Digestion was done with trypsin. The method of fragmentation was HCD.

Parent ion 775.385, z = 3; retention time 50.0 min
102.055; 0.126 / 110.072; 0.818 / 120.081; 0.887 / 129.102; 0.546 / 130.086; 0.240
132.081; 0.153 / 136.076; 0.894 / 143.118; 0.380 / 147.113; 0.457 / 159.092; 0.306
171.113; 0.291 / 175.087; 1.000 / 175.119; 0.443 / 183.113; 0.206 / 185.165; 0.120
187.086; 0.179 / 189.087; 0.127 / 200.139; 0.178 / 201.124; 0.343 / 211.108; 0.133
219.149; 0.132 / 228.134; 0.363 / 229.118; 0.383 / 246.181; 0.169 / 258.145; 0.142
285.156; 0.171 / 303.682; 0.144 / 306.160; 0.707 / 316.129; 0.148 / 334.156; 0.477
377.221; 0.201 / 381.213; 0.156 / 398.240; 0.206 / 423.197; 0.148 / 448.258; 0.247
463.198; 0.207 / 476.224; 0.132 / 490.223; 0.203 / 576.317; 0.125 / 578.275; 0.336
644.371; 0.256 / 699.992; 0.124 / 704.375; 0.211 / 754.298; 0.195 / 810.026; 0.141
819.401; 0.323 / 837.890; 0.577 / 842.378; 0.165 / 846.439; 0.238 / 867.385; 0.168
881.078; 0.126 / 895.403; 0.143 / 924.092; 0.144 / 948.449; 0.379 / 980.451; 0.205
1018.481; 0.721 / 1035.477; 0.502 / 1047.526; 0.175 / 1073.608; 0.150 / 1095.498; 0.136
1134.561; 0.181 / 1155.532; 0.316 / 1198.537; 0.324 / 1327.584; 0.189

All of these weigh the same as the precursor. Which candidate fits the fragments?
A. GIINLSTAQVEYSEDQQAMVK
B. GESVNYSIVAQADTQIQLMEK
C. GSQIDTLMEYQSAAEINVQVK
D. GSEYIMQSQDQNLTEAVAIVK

GIINLSTAQVEYSEDQQAMVK, listed as A. Tally of matched b and y ions: 13 for A, 2 for B, 2 for C and 2 for D.

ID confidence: firm, 99%
Assigned peaks:
ion	m/z
immonium Y	136.08
y1-H2O	129.10
y9	1035.48
y1	147.11
a2	143.12
y8	948.45
y10	1198.54
y7	819.40
b2	171.11
y4	448.26
y1-NH3	130.09
y6	704.38
b4	398.24
y3	377.22
y11	1327.58
y2	246.18
b4-NH3	381.21
immonium E	102.06
y5	576.32
Another precursor seems to contribute: FWEVISDEHGIDPTGTYHGDSDLQLDR, charge 4, m/z 776.36; its peaks: y1 175.12, b2 334.16, b3 463.20, y5 644.37, y9 1018.48, y10 1155.53